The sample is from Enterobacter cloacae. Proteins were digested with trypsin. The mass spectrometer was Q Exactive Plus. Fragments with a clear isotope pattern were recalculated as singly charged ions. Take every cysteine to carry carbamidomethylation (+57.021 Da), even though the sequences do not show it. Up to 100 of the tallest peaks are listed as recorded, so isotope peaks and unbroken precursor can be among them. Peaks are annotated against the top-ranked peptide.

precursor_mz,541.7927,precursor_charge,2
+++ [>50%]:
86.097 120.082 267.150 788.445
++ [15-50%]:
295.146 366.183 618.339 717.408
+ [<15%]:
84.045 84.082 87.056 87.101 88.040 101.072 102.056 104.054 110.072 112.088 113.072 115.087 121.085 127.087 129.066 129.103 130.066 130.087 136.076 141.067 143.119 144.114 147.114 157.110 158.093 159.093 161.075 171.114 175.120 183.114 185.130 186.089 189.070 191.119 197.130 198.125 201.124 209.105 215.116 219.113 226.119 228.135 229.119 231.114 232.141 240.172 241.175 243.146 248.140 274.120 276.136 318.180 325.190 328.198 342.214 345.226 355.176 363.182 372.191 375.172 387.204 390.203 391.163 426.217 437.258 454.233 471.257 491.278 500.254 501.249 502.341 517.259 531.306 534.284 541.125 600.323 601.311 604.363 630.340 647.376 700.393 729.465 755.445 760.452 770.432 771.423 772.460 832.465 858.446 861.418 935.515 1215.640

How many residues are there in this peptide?
9 amino acid residues.

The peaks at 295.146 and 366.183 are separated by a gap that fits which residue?
That is a gap of 71.037, so it matches alanine (A) (residue mass 71.037).

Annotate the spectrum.
86.097 (immonium L/I), 87.101 (immonium L/I isotope), 112.088 (immonium R-NH3), 120.082 (immonium F), 121.085 (immonium F isotope), 143.119 (int. AV-CO), 157.110 (y1-H2O), 158.093 (y1-NH3), 159.093 (immonium W), 171.114 (int. AV), 175.120 (y1), 191.119 (int. FA-CO), 215.116 (y2-NH3), 219.113 (int. FA), 232.141 (y2), 267.150 (a2), 274.120 (int. SW), 295.146 (b2), 318.180 (int. FAV), 328.198 (y3-NH3), 345.226 (y3), 366.183 (b3), 387.204 (int. SWL), 531.306 (y4), 600.323 (y5-H2O), 601.311 (y5-NH3), 618.339 (y5), 717.408 (y6), 770.432 (y7-H2O), 771.423 (y7-NH3), 788.445 (y7), 935.515 (y8)

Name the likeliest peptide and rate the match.
FFAVSWLGR (prob. 99%)